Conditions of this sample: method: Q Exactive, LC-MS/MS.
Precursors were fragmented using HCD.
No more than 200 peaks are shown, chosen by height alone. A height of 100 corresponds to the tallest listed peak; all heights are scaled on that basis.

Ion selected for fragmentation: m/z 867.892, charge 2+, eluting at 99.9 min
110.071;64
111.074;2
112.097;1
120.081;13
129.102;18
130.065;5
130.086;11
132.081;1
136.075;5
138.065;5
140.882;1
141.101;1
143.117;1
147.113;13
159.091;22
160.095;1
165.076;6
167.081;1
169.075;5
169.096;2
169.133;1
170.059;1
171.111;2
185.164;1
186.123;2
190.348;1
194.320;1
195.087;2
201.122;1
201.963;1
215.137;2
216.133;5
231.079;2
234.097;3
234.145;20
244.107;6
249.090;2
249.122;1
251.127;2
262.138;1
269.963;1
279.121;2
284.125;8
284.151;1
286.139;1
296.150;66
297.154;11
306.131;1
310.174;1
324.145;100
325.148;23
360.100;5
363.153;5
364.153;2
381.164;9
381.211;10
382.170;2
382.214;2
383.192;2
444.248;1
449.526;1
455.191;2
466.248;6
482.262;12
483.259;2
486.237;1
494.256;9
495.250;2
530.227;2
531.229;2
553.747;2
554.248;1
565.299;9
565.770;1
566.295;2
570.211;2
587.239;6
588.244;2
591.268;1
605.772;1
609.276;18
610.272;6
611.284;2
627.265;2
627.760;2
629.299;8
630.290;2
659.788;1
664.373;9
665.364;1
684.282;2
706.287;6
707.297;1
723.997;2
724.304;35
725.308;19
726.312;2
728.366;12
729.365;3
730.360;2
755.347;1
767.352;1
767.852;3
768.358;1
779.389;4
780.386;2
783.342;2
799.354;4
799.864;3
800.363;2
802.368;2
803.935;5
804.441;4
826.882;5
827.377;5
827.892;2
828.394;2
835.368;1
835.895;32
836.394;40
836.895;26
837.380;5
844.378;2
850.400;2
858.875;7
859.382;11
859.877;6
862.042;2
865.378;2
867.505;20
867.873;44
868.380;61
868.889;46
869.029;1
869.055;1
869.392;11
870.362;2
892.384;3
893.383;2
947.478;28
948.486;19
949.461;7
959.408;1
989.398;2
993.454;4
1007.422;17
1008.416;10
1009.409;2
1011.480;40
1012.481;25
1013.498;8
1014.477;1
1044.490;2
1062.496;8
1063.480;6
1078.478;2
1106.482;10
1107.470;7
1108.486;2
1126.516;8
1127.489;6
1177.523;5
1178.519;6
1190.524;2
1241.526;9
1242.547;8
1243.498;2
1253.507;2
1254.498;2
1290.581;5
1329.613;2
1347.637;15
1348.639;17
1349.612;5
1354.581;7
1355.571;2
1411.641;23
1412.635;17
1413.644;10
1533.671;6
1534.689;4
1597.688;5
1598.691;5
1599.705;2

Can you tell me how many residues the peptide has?
Peptide length = 15 residues.

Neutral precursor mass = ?
1733.769 Da, found by subtracting 1.00728 from the m/z and multiplying the difference by 2.

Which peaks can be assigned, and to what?
- b2, 324.145
- a2, 296.150
- imm H, 110.071
- prec-CH4SO(2+) iso1, 836.394
- y9, 1011.480
- b6, 724.304
- prec-CH4SO(2+), 835.895
- y9-CH4SO, 947.478
- prec-CH4SO(2+) iso2, 836.895
- y9 iso1, 1012.481
- y13, 1411.641
- b2 iso1, 325.148
- imm W, 159.091
- y2, 234.145
- b6 iso1, 725.308
- y9-CH4SO iso1, 948.486
- y1-H2O, 129.102
- b5, 609.276
- y13-CH4SO iso1, 1348.639
- b9, 1007.422
- y13 iso1, 1412.635
- y13-CH4SO, 1347.637
- imm F, 120.081
- y1, 147.113
- y4, 482.262
- y6, 728.366
- prec-NH3(2+), 859.382
- y1-NH3, 130.086
- a2 iso1, 297.154
- y13 iso2, 1413.644
- y3, 381.211
- b10, 1106.482
- b4, 494.256
- y5-CH4SO, 565.299
- y11, 1241.526
- b3, 381.164
- y5, 629.299
- y10, 1126.516
- internal DPA, 284.125
- prec-H2O(2+), 858.875
- b12, 1354.581
- prec-NH3(2+) iso1, 859.877
- internal WG, 244.107
- b6-H2O, 706.287
- y14, 1597.688
- y2-H2O, 216.133
- b3-H2O, 363.153
- y14 iso1, 1598.691
- b12-CH4SO, 1290.581
- y14(2+), 799.354
- y7-CH4SO, 779.389
- y9-H2O, 993.454
- y6 iso1, 729.365
- b8, 892.384
- b6 iso2, 726.312
- b11, 1253.507
- y5-H2O, 611.284
- b10(2+), 553.747
- y14 iso2, 1599.705
- internal M[Oxidation]T-H2O, 231.079
- b3 iso1, 382.170
- b11(2+), 627.265
- b8 iso1, 893.383
- y7-CH4SO iso1, 780.386
- internal GL, 171.111
- b3-H2O iso1, 364.153
- imm H iso1, 111.074
- b9-H2O, 989.398
- internal PA, 169.096
- internal PADVM[Oxidation], 530.227
- y3 iso1, 382.214
- internal PADV, 383.192
- internal M[Oxidation]T, 249.090
- b10(2+) iso1, 554.248
- b6-H2O iso1, 707.297
- b5-H2O, 591.268
- internal PA-CO, 141.101
- imm W iso1, 160.095
- internal GL-CO, 143.117
- internal TF, 249.122
- internal GLD, 286.139
- b2-H2O, 306.131

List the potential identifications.
* HWGLDDPADVM[Oxidation]TFSK (99%)

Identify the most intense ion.
The ion b2 gives the peak at m/z 324.145; it corresponds to the first 2 residues (HW), charge 1+.

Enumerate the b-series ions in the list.
b2, b3, b4, b5, b6, b8, b9, b10, b11 and b12.